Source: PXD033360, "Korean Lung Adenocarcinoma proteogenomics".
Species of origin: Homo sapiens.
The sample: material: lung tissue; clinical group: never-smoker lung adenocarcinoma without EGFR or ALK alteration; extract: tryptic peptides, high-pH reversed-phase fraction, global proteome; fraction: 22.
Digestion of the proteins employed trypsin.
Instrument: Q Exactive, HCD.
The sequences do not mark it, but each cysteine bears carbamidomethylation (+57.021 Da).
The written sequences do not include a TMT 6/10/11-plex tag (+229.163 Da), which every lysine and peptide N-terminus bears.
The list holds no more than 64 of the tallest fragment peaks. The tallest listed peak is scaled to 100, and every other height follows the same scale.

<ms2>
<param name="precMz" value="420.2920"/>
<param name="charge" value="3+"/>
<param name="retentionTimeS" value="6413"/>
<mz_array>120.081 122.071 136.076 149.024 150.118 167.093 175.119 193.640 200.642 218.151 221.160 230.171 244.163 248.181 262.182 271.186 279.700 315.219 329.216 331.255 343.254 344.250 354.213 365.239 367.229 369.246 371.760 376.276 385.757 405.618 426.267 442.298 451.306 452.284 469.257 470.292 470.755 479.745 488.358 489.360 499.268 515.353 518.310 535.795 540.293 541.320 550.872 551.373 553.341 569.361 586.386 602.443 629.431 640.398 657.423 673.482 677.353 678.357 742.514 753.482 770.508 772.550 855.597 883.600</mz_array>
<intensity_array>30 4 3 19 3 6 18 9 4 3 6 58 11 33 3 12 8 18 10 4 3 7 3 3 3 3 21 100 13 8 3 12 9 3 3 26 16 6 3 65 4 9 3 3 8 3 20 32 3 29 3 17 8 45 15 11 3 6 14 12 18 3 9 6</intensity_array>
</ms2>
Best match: RTVALIK
Certainty: 0.99
PTMs: only the fixed ones
Molecular formula: C52[13C]8H109N13[15N]2O13
Theoretical neutral mass: 1257.8538 Da
Share of listed intensity explained: 58%
Backbone bonds with an ion: 6 of 6
Residues the ladder does not order: none
Explained peaks: b1^2 193.640; tag ion 230.171; b2^2 244.163; b4^2 329.216; y1 376.276; b5^2 385.757; b6^2 442.298; b2-NH3 470.292; y2 489.360; b3-NH3 569.361; b3 586.386; y3 602.443; a4 629.431; b4-NH3 640.398; b4 657.423; y4 673.482; a5 742.514; b5-NH3 753.482; b5 770.508; y5 772.550; a6 855.597; b6 883.600